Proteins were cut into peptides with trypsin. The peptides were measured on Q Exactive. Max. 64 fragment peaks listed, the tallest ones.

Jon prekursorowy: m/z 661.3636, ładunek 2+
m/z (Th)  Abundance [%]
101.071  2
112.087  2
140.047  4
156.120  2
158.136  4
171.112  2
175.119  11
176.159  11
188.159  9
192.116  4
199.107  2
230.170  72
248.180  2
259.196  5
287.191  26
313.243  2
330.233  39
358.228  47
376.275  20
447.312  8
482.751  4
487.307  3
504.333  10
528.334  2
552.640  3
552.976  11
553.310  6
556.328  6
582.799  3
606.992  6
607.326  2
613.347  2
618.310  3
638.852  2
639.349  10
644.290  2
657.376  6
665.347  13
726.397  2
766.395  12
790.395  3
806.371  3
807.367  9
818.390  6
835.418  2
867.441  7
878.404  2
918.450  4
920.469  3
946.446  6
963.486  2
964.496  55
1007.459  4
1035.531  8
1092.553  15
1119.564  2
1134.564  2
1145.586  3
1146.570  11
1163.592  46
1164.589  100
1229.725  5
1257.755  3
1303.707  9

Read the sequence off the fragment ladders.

The precursor ion at m/z 661.3636 carries charge 2+, so its neutral mass is 1320.713 Da.

y ladder from the C-terminus, baseline water + proton = 19.018:
y1 376.275: +357.257 = K(+229.16)
y3 665.347: +289.072 = tentatively C(+57.02) + E, order unknown
y4 766.395: +101.048 = T
y5 867.441: +101.046 = T
y6 964.496: +97.055 = P
y7 1035.531: +71.035 = A
Remaining mass between the last y ion and MH+: 286.19 = G with the terminal +229.16

b ions in order from the N-terminus, measured from a proton (1.007):
b1 287.191: +286.184 = G with the terminal +229.16
b2 358.228: +71.037 = A
b4 556.328: +198.100 = tentatively P + T, order unknown
b5 657.376: +101.048 = T
b7 946.446: +289.070 = tentatively C(+57.02) + E, order unknown
MH+ minus water minus the last b ion: 357.26 = K(+229.16)

What the steps support is (tmt)-GAPTT<gap 289.070>K(tmt); they leave the rest open.

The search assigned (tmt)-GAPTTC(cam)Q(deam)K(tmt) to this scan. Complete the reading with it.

289.070: C(cam)Q(deam), 289.073 by calculation
The whole peptide comes to 1320.711 Da, against 1320.713 measured.

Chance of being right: 0.99
Assignments:
230.170 → intact tag
259.196 → a1+
287.191 → b1+
330.233 → a2+
358.228 → b2+
376.275 → y1+
482.751 → y6++
487.307 → y2-H2O+
528.334 → a4+
556.328 → b4+
657.376 → b5+
665.347 → y3+
766.395 → y4+
867.441 → y5+
918.450 → a7+
946.446 → b7+
964.496 → y6+
1035.531 → y7+